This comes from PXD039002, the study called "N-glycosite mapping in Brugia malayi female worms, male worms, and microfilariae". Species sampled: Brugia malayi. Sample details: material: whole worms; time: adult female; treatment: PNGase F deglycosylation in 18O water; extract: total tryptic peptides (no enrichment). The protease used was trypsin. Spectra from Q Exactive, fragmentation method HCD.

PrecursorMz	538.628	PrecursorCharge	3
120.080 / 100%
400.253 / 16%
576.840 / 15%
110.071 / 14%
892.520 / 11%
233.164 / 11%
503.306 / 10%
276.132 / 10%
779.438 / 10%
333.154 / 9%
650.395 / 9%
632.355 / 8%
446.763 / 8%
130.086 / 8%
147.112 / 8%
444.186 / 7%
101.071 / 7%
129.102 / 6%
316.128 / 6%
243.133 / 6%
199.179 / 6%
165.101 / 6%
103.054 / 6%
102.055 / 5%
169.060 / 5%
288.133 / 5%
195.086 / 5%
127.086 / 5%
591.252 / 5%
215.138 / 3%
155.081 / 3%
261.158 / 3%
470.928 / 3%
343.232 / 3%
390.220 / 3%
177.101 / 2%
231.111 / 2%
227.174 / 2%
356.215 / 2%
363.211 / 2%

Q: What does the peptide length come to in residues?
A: A total of 14 residues.

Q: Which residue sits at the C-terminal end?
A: K = lysine.

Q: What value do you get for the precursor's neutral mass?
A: Neutral mass: 1612.862 Da; formula: (m/z − 1.00728) × 3.

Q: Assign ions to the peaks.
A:
ion	m/z
y1 +K	147.112
y3 +PV	343.232
y4 +G	400.253
y6 +IH	650.395
y7 +E	779.438
y7 2+	390.220
y8 +L	892.520
y8 2+	446.763
y9 2+ +L	503.306
y10 2+ +F	576.840
y1-H2O	129.102
y1-NH3	130.086
y11-NH3 2+	632.355
b2-H2O	169.060
b3-H2O	316.128
b4-H2O	444.186
b5-H2O	591.252
a1	102.055
internal-GP-CO	127.086
internal-GP	155.081
internal-HG	195.086
internal-LL-CO	199.179
internal-LE-CO	215.138
internal-LL	227.174
internal-FL-CO	233.164
internal-LE	243.133
internal-FL	261.158
internal-FQ	276.132
internal-GFQ	333.154
internal-LLE	356.215
immonium Q	101.071
immonium H	110.071
immonium F	120.080

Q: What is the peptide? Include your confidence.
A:
  EGFQFLLEIHGPVK: 0.99

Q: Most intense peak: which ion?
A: The ion immonium F accounts for m/z 120.080: the immonium ion of phenylalanine.

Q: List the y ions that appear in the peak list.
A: y1, y3, y4, y6, y7, y8, y9 and y10.